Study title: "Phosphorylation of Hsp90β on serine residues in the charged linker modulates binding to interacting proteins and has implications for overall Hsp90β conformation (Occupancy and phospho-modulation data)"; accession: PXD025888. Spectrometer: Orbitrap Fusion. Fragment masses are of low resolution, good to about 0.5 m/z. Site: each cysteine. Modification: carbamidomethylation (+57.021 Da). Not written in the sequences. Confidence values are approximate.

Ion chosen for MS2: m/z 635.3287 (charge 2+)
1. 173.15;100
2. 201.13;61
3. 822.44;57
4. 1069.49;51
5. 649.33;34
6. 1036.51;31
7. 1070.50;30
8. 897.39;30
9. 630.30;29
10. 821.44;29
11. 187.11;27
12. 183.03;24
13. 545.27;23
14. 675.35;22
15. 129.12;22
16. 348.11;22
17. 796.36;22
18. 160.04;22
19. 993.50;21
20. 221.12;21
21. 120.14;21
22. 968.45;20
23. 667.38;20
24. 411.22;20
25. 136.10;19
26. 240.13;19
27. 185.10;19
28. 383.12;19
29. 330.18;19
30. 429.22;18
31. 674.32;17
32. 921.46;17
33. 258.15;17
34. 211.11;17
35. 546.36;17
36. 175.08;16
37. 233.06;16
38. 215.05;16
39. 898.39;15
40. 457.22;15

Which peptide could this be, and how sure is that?
#1 TVTATFGYPFR[Label:13C(6)15N(4)] (secure, 99%)

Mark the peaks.
185.10 y1 | 429.22 y3 | 649.33 y5 | 796.36 y6 | 897.39 y7 | 968.45 y8 | 1069.49 y9 | 201.13 b2 | 411.22 y3-H2O | 183.03 b2-H2O | 173.15 a2 | 120.14 imm(F) | 136.10 imm(Y) | 898.39 y7 13C | 1070.50 y9 13C

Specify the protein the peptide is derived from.
Synaptophysin-like protein 1 (SYPL1, Q16563), residues 73 to 83.